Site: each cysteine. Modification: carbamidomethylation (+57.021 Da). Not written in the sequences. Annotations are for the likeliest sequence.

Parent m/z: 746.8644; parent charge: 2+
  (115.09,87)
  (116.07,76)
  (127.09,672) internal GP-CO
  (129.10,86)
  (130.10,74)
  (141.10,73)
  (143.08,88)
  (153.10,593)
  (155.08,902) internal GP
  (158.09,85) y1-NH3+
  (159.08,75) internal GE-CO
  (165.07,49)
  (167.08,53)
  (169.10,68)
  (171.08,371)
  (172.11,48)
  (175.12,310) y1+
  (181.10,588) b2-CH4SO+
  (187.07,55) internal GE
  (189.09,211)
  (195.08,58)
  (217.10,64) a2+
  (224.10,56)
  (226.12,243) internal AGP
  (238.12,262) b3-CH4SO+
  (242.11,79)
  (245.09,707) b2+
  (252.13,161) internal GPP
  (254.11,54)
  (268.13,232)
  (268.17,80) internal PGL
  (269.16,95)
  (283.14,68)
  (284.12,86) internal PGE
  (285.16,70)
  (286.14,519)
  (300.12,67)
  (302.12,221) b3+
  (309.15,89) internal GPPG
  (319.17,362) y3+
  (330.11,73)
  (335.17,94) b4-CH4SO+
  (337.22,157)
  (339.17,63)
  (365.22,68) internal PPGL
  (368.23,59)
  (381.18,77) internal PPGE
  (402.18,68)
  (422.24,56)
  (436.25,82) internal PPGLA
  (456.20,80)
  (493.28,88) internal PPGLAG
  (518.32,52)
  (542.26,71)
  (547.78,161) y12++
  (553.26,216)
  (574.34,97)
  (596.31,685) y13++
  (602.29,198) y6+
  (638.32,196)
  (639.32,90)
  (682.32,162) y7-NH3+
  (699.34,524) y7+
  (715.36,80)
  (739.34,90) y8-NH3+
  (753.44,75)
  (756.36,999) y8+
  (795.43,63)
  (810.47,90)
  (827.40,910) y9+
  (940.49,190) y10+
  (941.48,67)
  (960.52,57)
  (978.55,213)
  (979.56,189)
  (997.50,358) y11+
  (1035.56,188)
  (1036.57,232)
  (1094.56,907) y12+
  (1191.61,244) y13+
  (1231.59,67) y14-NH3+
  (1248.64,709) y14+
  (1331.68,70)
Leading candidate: PM(ox)GPPGLAGPPGESGR (70%) / P(ox)MGPPGLAGPPGESGR (30%)
The peaks do not settle the modification site.
Source protein: Collagen alpha-1(I) chain (COL1A1, P02452)
Organism: Homo sapiens
Observed mass: 1491.714 Da

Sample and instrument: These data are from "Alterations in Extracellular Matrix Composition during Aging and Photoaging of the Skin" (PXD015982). The sample was sourced from Homo sapiens. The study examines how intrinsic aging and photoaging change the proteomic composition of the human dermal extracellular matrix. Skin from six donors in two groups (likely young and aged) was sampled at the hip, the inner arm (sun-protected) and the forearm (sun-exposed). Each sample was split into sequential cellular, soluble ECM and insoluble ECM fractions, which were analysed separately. The sample: material: skin, forearm (sun-exposed); extract: insoluble ECM fraction (CNBr digest). enzyme=trypsin. The instrument used was LTQ Orbitrap Velos.